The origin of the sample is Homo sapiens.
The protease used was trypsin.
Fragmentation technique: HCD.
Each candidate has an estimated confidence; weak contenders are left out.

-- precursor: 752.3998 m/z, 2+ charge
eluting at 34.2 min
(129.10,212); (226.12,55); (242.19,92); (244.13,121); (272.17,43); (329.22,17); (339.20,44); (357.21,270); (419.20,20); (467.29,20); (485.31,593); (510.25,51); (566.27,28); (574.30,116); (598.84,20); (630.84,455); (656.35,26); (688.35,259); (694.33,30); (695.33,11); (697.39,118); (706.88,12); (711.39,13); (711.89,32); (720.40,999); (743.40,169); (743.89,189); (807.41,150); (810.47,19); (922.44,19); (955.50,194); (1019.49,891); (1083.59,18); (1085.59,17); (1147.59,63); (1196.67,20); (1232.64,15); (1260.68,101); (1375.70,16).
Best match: KDIKPDLQFM[Oxidation]PR
Estimated confidence: 0.99
Molecular formula: C67H110N18O19S | Calculated monoisotopic mass: 1502.7915 Da | Cleavages seen: 10 of 11 | Source protein: Cadherin-8 (CDH8, P55286) | Position in protein: 698-709 | Organism: Homo sapiens | Stretches of unproven order: P11-R12
Annotation: 272.17 is y(2) | 419.20 is y(3) | 566.27 is y(4) | 694.33 is y(5) | 807.41 is y(6) | 922.44 is y(7) | 1019.49 is y(8) | 510.25 is y(8)++ | 1147.59 is y(9) | 574.30 is y(9)++ | 1260.68 is y(10) | 630.84 is y(10)++ | 1375.70 is y(11) | 688.35 is y(11)++ | 244.13 is b(2) | 357.21 is b(3) | 485.31 is b(4) | 697.39 is b(6) | 810.47 is b(7) | 1085.59 is b(9) | 1232.64 is b(10) | 955.50 is y(8)-CH4SO | 1083.59 is y(9)-CH4SO | 1196.67 is y(10)-CH4SO | 598.84 is y(10)-CH4SO++ | 226.12 is b(2)-H2O | 339.20 is b(3)-H2O | 467.29 is b(4)-H2O | 329.22 is a(3) | 720.40 is p-CH4SO++ | 743.40 is p-H2O++ | 743.89 is p-NH3++ | 242.19 is int. IK